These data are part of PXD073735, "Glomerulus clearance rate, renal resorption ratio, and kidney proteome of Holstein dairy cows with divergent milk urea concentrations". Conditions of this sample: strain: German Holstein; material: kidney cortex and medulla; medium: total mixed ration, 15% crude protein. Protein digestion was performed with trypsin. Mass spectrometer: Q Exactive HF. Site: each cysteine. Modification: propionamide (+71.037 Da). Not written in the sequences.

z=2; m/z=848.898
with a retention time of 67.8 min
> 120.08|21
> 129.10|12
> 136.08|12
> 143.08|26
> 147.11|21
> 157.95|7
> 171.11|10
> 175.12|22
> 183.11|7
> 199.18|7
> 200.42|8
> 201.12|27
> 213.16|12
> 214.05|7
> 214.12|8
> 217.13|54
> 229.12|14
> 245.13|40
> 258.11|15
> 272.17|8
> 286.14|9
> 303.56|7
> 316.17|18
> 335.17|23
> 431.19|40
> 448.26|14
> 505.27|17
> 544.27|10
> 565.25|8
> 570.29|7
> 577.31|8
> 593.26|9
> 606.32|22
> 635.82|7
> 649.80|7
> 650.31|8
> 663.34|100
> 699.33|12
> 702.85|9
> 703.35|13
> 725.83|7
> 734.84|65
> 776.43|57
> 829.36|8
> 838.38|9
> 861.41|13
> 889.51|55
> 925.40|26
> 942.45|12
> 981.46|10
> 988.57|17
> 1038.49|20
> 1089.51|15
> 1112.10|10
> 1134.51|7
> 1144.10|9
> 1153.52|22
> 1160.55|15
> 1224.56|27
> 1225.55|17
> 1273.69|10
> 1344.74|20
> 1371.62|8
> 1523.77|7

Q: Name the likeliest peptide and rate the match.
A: EVPFADLSNM(+15.99)EIGMK
Confidence in the match: 99%

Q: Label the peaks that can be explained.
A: y1 = 147.11 | y3 = 335.17 | y4 = 448.26 | y7 = 838.38 | y8 = 925.40 | y9 = 1038.49 | y10 = 1153.52 | y11 = 1224.56 | y12 = 1371.62 | y13^2 = 734.84 | b2 = 229.12 | b5 = 544.27 | y1-H2O = 129.10 | y8-CH4SO = 861.41 | y13-H2O^2 = 725.83 | a2 = 201.12 | int(PFA) = 316.17 | int(PFAD) = 431.19 | F immonium = 120.08

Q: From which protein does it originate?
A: Scaffold protein ILK (ILK, Q3SWY2), residues 389 to 403.

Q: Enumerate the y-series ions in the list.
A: y1, y3, y4, y7, y8, y9, y10, y11, y12 and y13.